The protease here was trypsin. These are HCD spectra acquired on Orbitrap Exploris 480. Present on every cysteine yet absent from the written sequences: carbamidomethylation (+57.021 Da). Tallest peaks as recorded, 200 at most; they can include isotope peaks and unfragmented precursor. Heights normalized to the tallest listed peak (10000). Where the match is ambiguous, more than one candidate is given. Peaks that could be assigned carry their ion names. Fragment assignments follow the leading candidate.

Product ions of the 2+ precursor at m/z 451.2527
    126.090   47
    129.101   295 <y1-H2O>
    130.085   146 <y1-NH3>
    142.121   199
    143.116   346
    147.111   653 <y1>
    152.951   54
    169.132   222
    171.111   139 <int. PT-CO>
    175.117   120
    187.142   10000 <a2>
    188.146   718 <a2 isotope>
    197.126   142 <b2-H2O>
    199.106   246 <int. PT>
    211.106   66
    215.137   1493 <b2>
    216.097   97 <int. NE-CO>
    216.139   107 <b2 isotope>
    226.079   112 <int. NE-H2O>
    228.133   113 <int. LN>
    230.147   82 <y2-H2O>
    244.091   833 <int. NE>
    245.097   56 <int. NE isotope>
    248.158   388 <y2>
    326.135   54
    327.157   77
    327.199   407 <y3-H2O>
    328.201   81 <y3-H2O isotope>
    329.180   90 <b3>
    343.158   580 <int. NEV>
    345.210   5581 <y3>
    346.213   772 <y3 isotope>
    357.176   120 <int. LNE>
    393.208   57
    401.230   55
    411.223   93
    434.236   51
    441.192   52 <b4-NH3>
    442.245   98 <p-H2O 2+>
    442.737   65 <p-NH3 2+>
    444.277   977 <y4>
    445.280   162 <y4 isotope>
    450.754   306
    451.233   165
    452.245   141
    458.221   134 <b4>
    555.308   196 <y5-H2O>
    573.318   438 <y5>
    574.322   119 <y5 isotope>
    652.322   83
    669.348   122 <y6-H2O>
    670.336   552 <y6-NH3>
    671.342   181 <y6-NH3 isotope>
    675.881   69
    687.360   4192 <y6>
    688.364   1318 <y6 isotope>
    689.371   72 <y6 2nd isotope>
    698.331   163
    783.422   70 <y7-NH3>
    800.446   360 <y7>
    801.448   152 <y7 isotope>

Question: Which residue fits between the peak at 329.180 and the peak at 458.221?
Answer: That is a gap of 129.041, so it matches glutamate (E) (residue mass 129.043).

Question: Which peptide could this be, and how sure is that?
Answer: TLNEVPTK
Estimated confidence: 0.99
Lower-ranked matches: none found

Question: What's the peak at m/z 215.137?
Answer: Assignment for m/z 215.137: b2, i.e. the first 2 residues (TL), charge 1+.

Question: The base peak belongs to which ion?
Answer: Peak m/z 187.142 -> a2: the first 2 residues (TL), charge 1+, minus CO.

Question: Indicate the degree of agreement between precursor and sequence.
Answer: Calc. m/z 451.2531, error -0.9 ppm.